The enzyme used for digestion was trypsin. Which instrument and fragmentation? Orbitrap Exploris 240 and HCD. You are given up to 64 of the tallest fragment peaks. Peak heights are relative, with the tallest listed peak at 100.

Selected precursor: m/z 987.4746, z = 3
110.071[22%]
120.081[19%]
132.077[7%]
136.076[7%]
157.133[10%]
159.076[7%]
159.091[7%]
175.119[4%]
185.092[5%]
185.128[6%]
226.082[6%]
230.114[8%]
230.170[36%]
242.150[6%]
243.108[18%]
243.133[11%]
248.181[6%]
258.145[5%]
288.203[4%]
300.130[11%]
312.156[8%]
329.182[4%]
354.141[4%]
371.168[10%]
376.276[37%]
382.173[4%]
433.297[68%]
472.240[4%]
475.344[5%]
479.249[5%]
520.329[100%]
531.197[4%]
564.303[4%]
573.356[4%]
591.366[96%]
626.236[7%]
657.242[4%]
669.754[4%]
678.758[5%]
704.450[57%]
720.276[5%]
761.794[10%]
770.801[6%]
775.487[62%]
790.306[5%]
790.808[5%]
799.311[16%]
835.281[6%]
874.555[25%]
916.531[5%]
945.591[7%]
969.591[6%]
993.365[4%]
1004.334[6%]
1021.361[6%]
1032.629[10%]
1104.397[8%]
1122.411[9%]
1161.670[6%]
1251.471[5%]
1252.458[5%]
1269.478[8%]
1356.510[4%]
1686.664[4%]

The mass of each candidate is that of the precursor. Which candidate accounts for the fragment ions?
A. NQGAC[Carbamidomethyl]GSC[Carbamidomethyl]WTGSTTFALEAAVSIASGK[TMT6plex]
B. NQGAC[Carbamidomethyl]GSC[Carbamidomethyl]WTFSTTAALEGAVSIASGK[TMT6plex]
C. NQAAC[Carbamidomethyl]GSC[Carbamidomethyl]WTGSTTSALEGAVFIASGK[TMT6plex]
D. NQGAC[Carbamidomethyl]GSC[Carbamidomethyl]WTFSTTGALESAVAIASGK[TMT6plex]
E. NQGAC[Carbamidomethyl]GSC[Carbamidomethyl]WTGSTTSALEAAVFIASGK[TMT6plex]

Candidate D: NQGAC[Carbamidomethyl]GSC[Carbamidomethyl]WTFSTTGALESAVAIASGK[TMT6plex].

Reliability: 99%
Identified fragments: immonium F 120.081 | int AL-28 157.133 | int TG 159.076 | immonium W 159.091 | int AL 185.128 | b2-17 226.082 | int TGA 230.114 | whole tag 230.170 | int GAL 242.150 | b2 243.108 | int LE 243.133 | int SAV 258.145 | b3 300.130 | int SAVA 329.182 | b4-17 354.141 | b4 371.168 | y1 376.276 | y2 433.297 | y3 520.329 | b5 531.197 | y4-18 573.356 | y4 591.366 | b7-18 657.242 | y5 704.450 | y6 775.487 | b8 835.281 | y7 874.555 | y8 945.591 | a9 993.365 | b9-17 1004.334 | b9 1021.361 | y9 1032.629 | b10-18 1104.397 | b10 1122.411 | y10 1161.670 | b11-18 1251.471 | b11-17 1252.458 | b11 1269.478 | b12 1356.510 | b16 1686.664